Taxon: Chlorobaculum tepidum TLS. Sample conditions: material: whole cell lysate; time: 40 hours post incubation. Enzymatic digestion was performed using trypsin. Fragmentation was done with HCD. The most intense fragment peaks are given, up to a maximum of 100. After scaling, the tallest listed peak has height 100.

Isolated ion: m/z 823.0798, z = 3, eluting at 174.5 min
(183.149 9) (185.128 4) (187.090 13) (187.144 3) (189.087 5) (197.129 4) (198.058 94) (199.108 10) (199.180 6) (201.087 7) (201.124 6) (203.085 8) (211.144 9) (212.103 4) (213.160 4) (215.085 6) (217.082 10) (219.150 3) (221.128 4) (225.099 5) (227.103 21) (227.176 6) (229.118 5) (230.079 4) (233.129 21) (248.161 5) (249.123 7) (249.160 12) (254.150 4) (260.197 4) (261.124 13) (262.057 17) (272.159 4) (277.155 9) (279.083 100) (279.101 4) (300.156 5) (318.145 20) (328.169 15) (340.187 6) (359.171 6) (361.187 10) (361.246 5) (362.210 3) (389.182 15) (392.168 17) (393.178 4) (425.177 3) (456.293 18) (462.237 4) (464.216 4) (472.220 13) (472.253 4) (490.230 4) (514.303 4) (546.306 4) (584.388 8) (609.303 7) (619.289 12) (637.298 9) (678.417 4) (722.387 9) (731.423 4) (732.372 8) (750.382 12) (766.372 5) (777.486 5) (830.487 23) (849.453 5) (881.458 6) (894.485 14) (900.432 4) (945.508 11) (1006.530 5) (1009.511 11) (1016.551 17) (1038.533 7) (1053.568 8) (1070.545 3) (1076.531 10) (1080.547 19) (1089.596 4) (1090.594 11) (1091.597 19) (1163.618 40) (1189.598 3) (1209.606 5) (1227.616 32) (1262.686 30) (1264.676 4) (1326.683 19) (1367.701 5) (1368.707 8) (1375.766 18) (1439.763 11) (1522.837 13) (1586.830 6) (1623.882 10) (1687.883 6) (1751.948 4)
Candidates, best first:
1. MM[Oxidation]IPYGATFLVFADYM[Oxidation]KPALR | 70%
2. M[Oxidation]MIPYGATFLVFADYM[Oxidation]KPALR | 25%
Source protein: Transketolase (tkt, Q8KBB9); Protein positions: 443-463; Organism: Chlorobaculum tepidum; Precursor neutral mass: 2466.218 Da
Fragment ions under the best match:
456.29 → y4
584.39 → y5
731.42 → y6
894.49 → y7
1009.51 → y8
1080.55 → y9
1227.62 → y10
1326.68 → y11
1439.76 → y12
1586.83 → y13
1687.88 → y14
1038.53 → y18^2+
279.08 → b2
392.17 → b3
830.49 → y7-CH4SO
945.51 → y8-CH4SO
1016.55 → y9-CH4SO
1163.62 → y10-CH4SO
1209.61 → y10-H2O
1262.69 → y11-CH4SO
1375.77 → y12-CH4SO
1522.84 → y13-CH4SO
1623.88 → y14-CH4SO
1751.95 → y16-CH4SO
1006.53 → y18-CH4SO^2+
215.09 → b2-CH4SO
328.17 → b3-CH4SO
318.15 → int PYG
362.21 → int TFL
389.18 → int PYGA
393.18 → int YGAT
490.23 → int PYGAT
637.30 → int PYGATF